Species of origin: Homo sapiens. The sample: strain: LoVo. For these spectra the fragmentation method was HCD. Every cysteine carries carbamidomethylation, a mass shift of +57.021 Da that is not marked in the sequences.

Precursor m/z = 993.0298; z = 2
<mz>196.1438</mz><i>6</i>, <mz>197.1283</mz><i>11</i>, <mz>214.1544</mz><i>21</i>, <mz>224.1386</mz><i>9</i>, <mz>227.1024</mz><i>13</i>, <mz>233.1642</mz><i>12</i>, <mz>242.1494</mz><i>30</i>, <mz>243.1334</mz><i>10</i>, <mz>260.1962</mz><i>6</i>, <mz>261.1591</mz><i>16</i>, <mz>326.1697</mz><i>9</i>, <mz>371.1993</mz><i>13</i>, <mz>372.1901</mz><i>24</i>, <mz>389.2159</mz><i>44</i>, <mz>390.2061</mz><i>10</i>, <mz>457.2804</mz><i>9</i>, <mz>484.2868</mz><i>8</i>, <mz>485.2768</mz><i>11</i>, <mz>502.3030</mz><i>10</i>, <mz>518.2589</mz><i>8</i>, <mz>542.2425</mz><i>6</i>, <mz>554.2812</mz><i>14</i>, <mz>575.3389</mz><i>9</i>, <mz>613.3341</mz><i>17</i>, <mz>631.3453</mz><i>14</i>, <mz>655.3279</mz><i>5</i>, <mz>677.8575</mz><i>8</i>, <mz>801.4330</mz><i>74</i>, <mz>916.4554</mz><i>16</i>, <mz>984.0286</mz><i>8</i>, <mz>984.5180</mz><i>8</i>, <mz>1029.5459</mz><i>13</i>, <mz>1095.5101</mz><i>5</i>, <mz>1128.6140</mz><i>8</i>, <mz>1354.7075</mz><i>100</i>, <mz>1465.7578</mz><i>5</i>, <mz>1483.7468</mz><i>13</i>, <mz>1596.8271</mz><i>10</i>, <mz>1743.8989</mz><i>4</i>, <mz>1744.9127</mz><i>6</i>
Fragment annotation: 260.20 [y2 +LK], 575.34 [y5 +SVE], 801.43 [y7 +PE], 916.46 [y8 +D], 1029.55 [y9 +L], 1128.61 [y10 +V], 1354.71 [y12 +PE], 677.86 [y12^2], 1483.75 [y13 +E], 1743.90 [y15 +FL], 242.15 [b2 +QL], 389.22 [b3 +F], 502.30 [b4 +L], 631.35 [b5 +E], 1596.83 [b14], 224.14 [b2-18], 372.19 [b3-17], 484.29 [b4-18], 485.28 [b4-17], 613.33 [b5-18], 214.15 [a2], 984.03 [parent-18^2], 984.52 [parent-17^2], 227.10 [int. EP], 233.16 [int. LF-28], 243.13 [int. LE], 261.16 [int. LF], 326.17 [int. PEV], 542.24 [int. PESVE], 554.28 [int. PEVLD], 655.33 [int. PESVEL], 1744.91 [y15 isotope]
First choice: QLFLEPEVLDPESVELK - 99%
Chemical formula: C91H145N19O30 | Error: +2.3 ppm | Explained intensity: 89% | Source protein: Flap endonuclease 1 (FEN1, P39748) | Protein positions: 281-297 | Organism: Homo sapiens | Measured neutral mass: 1984.045 Da